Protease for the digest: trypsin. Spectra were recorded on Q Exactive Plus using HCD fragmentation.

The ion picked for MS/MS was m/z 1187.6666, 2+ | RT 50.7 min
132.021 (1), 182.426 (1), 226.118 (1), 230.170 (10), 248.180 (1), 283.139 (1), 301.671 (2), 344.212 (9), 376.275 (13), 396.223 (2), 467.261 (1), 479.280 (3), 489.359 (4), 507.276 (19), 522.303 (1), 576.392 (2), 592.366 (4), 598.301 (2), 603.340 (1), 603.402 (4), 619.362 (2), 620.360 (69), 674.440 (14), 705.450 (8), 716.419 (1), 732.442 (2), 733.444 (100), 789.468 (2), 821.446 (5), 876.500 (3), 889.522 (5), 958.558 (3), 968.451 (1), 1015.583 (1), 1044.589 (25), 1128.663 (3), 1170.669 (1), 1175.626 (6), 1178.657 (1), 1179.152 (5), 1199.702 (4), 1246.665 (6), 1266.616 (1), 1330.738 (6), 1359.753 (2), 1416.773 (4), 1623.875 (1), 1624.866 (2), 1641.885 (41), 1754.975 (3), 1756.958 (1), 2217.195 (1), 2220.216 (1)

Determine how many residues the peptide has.
It contains 18 residues.

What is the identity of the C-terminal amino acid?
Lysine, K.

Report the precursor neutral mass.
2373.319 Da, which is the difference m/z − 1.00728 multiplied by 2.

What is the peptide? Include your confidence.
{"(+229.16)-NYLIPQGLAMPASDANLK(+229.16)": "99%"}

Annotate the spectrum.
226.118 = int PQ, 230.170 = tag ion, 283.139 = int PQG, 344.212 = b1, 376.275 = y1, 396.223 = int IPQG, 467.261 = int PQGLA, 479.280 = a2, 489.359 = y2, 507.276 = b2, 592.366 = a3, 598.301 = int PQGLAM, 603.340 = b3-NH3, 603.402 = y3, 620.360 = b3, 674.440 = y4, 705.450 = a4, 716.419 = b4-NH3, 733.444 = b4, 789.468 = y5, 821.446 = y14²⁺, 876.500 = y6, 958.558 = b6, 1015.583 = b7, 1044.589 = y8, 1128.663 = b8, 1175.626 = y9, 1178.657 = prec-H2O²⁺, 1179.152 = prec-NH3²⁺, 1199.702 = b9, 1246.665 = y10, 1330.738 = b10, 1359.753 = y11, 1416.773 = y12, 1623.875 = y14-H2O, 1624.866 = y14-NH3, 1641.885 = y14, 1754.975 = y15

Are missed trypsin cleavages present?
Missed sites: 0.

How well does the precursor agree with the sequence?
Error +2.3 ppm vs. calculated m/z 1187.6639.

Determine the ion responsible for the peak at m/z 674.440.
m/z: 674.440 | Ion: y4 | Description: the last 4 residues (ANLK), charge 1+

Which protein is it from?
Large ribosomal subunit protein bL9 (rplI, A0ABX6NK14), residues 28 to 45.